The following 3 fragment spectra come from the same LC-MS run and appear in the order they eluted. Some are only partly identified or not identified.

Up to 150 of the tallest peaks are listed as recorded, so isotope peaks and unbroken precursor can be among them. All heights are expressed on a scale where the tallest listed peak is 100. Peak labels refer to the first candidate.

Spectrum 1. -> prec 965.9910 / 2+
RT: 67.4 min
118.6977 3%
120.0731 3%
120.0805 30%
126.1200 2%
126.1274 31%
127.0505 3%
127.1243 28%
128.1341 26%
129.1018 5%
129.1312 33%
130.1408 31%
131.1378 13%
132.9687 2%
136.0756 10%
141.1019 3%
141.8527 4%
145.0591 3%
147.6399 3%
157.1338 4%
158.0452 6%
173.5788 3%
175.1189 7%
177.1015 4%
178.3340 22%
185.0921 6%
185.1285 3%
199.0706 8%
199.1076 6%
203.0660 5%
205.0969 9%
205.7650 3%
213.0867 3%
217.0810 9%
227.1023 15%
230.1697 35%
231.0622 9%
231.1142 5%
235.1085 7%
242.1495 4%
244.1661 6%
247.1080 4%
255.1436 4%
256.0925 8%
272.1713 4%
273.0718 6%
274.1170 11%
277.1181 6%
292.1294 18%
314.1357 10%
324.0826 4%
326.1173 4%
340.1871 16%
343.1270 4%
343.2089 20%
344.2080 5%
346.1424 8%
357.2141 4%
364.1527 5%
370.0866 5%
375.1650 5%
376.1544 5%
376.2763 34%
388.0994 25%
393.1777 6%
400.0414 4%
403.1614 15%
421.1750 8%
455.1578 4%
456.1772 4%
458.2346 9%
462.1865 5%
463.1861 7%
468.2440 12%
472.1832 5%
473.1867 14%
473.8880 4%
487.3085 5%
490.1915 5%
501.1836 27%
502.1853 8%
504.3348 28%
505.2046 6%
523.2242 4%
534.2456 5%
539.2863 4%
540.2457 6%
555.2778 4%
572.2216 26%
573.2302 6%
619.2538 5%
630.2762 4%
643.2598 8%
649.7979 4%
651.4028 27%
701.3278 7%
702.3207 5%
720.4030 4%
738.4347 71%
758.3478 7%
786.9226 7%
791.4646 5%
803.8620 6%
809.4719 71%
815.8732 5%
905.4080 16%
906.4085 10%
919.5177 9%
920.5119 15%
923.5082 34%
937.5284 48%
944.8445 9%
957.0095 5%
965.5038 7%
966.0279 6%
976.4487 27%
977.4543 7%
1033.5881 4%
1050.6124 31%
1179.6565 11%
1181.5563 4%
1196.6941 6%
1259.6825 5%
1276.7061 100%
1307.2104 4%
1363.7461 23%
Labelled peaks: {"120.0805": "imm(F)", "126.1200": "reporter", "126.1274": "reporter", "127.0505": "int. GS-H2O", "127.1243": "reporter", "128.1341": "reporter", "129.1312": "reporter", "130.1408": "reporter", "131.1378": "reporter", "145.0591": "int. GS", "177.1015": "a2", "185.0921": "int. SP", "199.0706": "int. SE-H2O", "199.1076": "int. PE-CO", "205.0969": "b2", "217.0810": "int. SE", "227.1023": "int. PE", "230.1697": "cleaved tag", "235.1085": "int. FS", "242.1495": "int. LQ", "274.1170": "b3-H2O", "277.1181": "int. EF", "292.1294": "b3", "314.1357": "int. SPE", "340.1871": "int. PEL", "346.1424": "int. SEF-H2O", "364.1527": "int. SEF", "376.2763": "y1", "393.1777": "a4", "403.1614": "b4-H2O", "421.1750": "b4", "468.2440": "int. PELQ", "487.3085": "y2-NH3", "504.3348": "y2", "539.2863": "int. PELQA", "651.4028": "y3", "738.4347": "y4", "791.4646": "y5-H2O", "809.4719": "y5", "919.5177": "y6-H2O", "920.5119": "y6-NH3", "937.5284": "y6", "976.4487": "b9-H2O", "977.4543": "b9-H2O isotope", "1033.5881": "y7-NH3", "1050.6124": "y7", "1179.6565": "y8", "1259.6825": "y9-NH3", "1276.7061": "y9", "1363.7461": "y10"}
Potential peptides:
* FGSEFSPELQASFQK(+229.16) 0.99
Mods: a TMT 6/10/11-plex tag on K15; Precursor error: -0.0 ppm; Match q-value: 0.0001; Source protein: Hemoglobin fetal subunit beta (P02081); Location: 117-131

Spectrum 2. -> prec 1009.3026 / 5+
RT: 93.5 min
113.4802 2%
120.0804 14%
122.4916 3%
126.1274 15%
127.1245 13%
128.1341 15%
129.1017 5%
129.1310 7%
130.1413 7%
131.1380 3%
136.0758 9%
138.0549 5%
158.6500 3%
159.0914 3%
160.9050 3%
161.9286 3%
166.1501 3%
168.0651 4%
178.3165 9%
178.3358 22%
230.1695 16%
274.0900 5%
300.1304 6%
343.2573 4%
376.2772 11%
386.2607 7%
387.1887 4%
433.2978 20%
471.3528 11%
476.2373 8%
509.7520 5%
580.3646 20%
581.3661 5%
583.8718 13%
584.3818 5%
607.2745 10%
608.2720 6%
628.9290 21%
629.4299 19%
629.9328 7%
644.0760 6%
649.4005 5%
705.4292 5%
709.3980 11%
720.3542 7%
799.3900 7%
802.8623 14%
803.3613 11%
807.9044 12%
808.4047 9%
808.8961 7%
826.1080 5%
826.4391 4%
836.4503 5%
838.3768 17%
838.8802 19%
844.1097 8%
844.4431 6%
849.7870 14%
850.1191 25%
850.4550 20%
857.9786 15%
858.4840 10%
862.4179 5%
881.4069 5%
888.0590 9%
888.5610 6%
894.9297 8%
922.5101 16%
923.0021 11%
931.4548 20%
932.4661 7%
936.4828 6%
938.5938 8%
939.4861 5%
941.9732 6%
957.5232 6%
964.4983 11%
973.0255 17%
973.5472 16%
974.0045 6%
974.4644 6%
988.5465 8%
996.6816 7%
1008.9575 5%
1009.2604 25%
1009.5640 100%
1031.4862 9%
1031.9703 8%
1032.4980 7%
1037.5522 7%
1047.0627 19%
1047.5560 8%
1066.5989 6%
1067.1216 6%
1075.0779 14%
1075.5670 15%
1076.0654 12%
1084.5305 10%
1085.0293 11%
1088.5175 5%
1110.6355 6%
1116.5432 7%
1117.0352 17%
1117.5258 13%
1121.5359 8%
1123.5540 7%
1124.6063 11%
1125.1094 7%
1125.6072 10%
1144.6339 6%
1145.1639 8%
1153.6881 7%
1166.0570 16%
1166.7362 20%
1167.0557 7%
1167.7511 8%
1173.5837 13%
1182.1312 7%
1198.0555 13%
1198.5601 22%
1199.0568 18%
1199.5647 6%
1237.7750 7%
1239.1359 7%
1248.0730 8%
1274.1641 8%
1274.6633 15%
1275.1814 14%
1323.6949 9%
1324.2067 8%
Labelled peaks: {"120.0804": "imm(F)", "126.1274": "reporter", "127.1245": "reporter", "128.1341": "reporter", "129.1310": "reporter", "130.1413": "reporter", "131.1380": "reporter", "136.0758": "imm(Y)", "230.1695": "cleaved tag", "343.2573": "b1", "376.2772": "y1", "433.2978": "y2", "580.3646": "y3", "581.3661": "y3 isotope", "709.3980": "y4", "799.3900": "b5-NH3", "807.9044": "y12²⁺", "808.4047": "y12²⁺ isotope", "857.9786": "b11²⁺", "858.4840": "b11²⁺ isotope", "922.5101": "b12²⁺", "931.4548": "b6", "932.4661": "b6 isotope", "957.5232": "y6", "964.4983": "b13-NH3²⁺", "973.0255": "b13²⁺", "1031.4862": "y16²⁺", "1037.5522": "b14-H2O²⁺", "1075.0779": "b15²⁺", "1084.5305": "y18-CH4SO²⁺", "1085.0293": "y18-CH4SO²⁺ isotope", "1116.5432": "y18²⁺", "1117.0352": "y18²⁺ isotope", "1124.6063": "b16²⁺", "1125.1094": "b16²⁺ isotope", "1125.6072": "b16²⁺ 2nd isotope", "1166.0570": "y19-CH4SO²⁺", "1173.5837": "b8", "1182.1312": "b17²⁺", "1198.0555": "y19²⁺", "1198.5601": "y19²⁺ isotope", "1199.0568": "y19²⁺ 2nd isotope", "1199.5647": "y19²⁺ 3rd isotope", "1239.1359": "b18²⁺", "1274.6633": "b19²⁺"}
Potential peptides:
* (+229.16)-LQEESDLELAK(+229.16)ETFGVN(+0.98)NAVYGIDAM(+15.99)NPSSRDDFTEFGK(+229.16) at M+1 0.40
* (+229.16)-LQEESDLELAK(+229.16)ETFGVNNAVYGIDAM(+15.99)N(+0.98)PSSRDDFTEFGK(+229.16) at M+1 0.35
* (+229.16)-LQEESDLELAK(+229.16)ETFGVNN(+0.98)AVYGIDAM(+15.99)NPSSRDDFTEFGK(+229.16) at M+1 0.15
Source protein: Eukaryotic translation initiation factor 3 subunit J (EIF3J, O75822); Location: 123-161

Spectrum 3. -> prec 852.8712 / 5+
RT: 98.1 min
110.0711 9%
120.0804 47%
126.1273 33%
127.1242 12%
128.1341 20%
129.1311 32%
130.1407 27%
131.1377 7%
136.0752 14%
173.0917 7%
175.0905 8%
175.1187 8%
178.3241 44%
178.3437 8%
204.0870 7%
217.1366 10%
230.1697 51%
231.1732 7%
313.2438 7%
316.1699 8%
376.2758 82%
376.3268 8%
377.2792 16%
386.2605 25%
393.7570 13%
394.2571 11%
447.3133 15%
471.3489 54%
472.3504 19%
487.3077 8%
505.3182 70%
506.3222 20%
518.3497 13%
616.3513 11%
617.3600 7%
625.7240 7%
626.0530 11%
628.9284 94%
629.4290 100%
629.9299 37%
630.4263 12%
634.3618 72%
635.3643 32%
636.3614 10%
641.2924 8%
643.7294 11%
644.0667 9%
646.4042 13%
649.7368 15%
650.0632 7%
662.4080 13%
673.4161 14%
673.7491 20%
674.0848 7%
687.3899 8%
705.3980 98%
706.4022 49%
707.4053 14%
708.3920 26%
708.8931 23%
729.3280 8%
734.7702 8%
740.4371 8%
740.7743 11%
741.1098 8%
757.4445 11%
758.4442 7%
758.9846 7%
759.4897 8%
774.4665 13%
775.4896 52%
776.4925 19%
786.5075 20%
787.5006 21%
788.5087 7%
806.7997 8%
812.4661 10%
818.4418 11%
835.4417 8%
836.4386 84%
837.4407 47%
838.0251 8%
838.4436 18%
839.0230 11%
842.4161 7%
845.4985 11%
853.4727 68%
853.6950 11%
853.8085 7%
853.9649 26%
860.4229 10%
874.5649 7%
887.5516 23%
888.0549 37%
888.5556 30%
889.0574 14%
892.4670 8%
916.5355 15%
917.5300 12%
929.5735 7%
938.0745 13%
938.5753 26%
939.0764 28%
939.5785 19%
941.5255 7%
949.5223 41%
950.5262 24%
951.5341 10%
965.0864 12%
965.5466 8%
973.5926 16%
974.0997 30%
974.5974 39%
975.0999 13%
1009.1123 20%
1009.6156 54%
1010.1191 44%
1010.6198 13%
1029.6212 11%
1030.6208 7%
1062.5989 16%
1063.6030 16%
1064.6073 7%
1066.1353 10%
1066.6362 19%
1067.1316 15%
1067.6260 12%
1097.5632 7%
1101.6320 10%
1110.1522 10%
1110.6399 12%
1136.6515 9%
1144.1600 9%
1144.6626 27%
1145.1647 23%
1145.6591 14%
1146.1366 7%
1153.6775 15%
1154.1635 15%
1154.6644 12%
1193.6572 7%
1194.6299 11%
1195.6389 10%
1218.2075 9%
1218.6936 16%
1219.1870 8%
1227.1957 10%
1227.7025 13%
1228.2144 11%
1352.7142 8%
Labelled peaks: {"120.0804": "imm(F)", "126.1273": "reporter", "127.1242": "reporter", "128.1341": "reporter", "129.1311": "reporter", "130.1407": "reporter", "131.1377": "reporter", "136.0752": "imm(Y)", "173.0917": "int. TA", "230.1697": "cleaved tag", "231.1732": "cleaved tag isotope", "316.1699": "int. AML", "376.2758": "y1", "377.2792": "y1 isotope", "393.7570": "b5²⁺", "394.2571": "b5²⁺ isotope", "471.3489": "b2", "472.3504": "b2 isotope", "487.3077": "y2-H2O", "505.3182": "y2", "506.3222": "y2 isotope", "616.3513": "y3-H2O", "617.3600": "y3-H2O isotope", "625.7240": "b13³⁺", "626.0530": "b13³⁺ isotope", "628.9284": "b7²⁺", "629.4290": "b7²⁺ isotope", "629.9299": "b7²⁺ 2nd isotope", "630.4263": "b7²⁺ 3rd isotope", "634.3618": "y3", "635.3643": "y3 isotope", "687.3899": "y4-H2O", "705.3980": "y4", "706.4022": "y4 isotope", "707.4053": "y4 2nd isotope", "758.9846": "b9²⁺", "759.4897": "b9²⁺ isotope", "786.5075": "b5", "787.5006": "b10²⁺", "836.4386": "y5", "837.4407": "y5 isotope", "838.0251": "b11²⁺", "838.4436": "y5 2nd isotope", "887.5516": "b12²⁺", "888.0549": "b12²⁺ isotope", "888.5556": "b12²⁺ 2nd isotope", "889.0574": "b12²⁺ 3rd isotope", "929.5735": "b13-NH3²⁺", "938.0745": "b13²⁺", "938.5753": "b13²⁺ isotope", "939.0764": "b13²⁺ 2nd isotope", "939.5785": "b13²⁺ 3rd isotope", "949.5223": "y6", "950.5262": "y6 isotope", "951.5341": "y6 2nd isotope", "965.0864": "b14-NH3²⁺", "973.5926": "b14²⁺", "974.0997": "b14²⁺ isotope", "974.5974": "b14²⁺ 2nd isotope", "975.0999": "b14²⁺ 3rd isotope", "1009.1123": "b15²⁺", "1062.5989": "y7", "1063.6030": "y7 isotope", "1064.6073": "y7 2nd isotope", "1066.1353": "b16²⁺", "1066.6362": "b16²⁺ isotope", "1067.1316": "b16²⁺ 2nd isotope", "1067.6260": "b16²⁺ 3rd isotope", "1144.1600": "b18-H2O²⁺", "1144.6626": "b18-NH3²⁺", "1145.1647": "b18-NH3²⁺ isotope", "1145.6591": "b18-NH3²⁺ 2nd isotope", "1193.6572": "y8", "1218.2075": "b19-NH3²⁺"}
Potential peptides:
* LK(+229.16)PAFIK(+229.16)PYGTVTAANSSFLTDGASAMLIMAEEK(+229.16) 0.99
Mods: a TMT 6/10/11-plex tag on K2, a TMT 6/10/11-plex tag on K7 and a TMT 6/10/11-plex tag on K34; Precursor error: +0.0 ppm; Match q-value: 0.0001; Source protein: Trifunctional enzyme subunit beta, mitochondrial (HADHB, P55084); Location: 292-325

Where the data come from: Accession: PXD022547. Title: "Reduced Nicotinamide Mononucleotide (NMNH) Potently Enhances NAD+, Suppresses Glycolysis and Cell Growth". The sample is from Homo sapiens. Experimental condition: material: cultured cells. The peptides come from proteins digested with trypsin. These are HCD spectra acquired on Orbitrap Fusion Lumos.